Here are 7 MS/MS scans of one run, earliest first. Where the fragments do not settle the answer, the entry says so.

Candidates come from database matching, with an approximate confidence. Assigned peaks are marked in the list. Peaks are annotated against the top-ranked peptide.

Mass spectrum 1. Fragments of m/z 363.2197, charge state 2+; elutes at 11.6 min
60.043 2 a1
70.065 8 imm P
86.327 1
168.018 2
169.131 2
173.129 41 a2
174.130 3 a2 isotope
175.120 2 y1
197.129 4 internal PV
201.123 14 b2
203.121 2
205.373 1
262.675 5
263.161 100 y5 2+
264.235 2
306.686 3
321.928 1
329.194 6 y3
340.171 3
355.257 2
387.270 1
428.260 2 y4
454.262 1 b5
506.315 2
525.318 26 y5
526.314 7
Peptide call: SLPVGPR (secure)
Modifications: none; Chemical formula: C32H56N10O9; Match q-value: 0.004

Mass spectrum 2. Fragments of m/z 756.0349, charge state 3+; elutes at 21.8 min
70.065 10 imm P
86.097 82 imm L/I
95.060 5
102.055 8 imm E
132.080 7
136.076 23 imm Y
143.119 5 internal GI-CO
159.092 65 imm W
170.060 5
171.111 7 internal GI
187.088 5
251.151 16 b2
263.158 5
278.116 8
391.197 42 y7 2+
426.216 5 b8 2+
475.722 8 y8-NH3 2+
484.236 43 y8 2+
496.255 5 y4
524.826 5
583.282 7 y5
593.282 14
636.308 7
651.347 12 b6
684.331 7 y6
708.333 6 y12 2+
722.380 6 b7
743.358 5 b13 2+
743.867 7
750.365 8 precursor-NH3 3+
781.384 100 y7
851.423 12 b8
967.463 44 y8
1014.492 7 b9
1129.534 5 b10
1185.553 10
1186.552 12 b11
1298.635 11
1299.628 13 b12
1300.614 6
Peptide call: IHSIEAAEYN(+0.98)GIWPTSSFSR (uncertain) or IHSIEAAEYNGIWPTSSFSR as its M+1 isotope (outside chance)

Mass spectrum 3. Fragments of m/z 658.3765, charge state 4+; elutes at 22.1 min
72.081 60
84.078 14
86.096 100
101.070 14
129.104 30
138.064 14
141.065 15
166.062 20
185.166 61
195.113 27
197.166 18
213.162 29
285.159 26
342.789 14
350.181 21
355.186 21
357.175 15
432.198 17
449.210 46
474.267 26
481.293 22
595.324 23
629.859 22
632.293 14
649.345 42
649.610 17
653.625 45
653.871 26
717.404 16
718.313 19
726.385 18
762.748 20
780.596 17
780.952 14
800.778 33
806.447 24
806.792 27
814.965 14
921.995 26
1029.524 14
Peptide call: unassigned

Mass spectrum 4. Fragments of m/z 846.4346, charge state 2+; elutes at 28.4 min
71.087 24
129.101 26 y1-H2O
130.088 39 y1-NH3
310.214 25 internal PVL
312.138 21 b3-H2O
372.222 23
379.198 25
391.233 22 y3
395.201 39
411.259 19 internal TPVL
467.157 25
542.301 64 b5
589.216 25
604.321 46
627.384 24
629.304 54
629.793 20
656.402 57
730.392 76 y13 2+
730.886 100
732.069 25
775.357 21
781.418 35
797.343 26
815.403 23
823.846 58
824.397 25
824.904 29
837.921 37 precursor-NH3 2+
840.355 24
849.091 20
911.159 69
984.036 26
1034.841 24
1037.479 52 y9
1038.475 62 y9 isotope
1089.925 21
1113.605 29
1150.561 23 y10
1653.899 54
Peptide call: MTPVLLPEAVPDIMK and a potassium ion in place of a proton (+37.956 Da), position not fixed by the fragments (uncertain)

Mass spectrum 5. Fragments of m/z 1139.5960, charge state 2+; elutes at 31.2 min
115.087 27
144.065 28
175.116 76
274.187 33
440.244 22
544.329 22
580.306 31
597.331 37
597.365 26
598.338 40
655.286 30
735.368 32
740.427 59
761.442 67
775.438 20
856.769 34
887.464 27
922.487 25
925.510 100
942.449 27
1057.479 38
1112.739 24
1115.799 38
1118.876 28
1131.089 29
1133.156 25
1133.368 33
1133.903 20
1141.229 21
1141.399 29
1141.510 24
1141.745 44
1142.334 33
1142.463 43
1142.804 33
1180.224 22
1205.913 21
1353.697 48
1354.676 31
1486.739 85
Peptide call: unidentified

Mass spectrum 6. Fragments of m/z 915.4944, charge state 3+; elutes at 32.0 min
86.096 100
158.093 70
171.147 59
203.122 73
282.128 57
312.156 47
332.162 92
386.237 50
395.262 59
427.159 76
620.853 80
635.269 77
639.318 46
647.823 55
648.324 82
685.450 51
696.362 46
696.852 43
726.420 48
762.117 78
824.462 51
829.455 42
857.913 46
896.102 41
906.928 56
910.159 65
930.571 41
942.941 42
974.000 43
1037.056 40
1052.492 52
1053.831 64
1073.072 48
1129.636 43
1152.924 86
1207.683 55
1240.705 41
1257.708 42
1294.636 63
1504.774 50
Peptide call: no confident match

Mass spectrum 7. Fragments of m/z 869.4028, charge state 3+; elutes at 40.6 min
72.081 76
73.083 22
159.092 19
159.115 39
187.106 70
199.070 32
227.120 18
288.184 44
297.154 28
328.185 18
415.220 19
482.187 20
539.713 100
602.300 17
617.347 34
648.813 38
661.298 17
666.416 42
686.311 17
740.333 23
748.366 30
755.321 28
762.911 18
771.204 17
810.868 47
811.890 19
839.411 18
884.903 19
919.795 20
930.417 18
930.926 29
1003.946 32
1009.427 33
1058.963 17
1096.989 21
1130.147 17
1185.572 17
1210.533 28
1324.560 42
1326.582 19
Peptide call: unassigned

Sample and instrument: The proteins underwent trypsin digestion. MS2 fragmentation method: CID.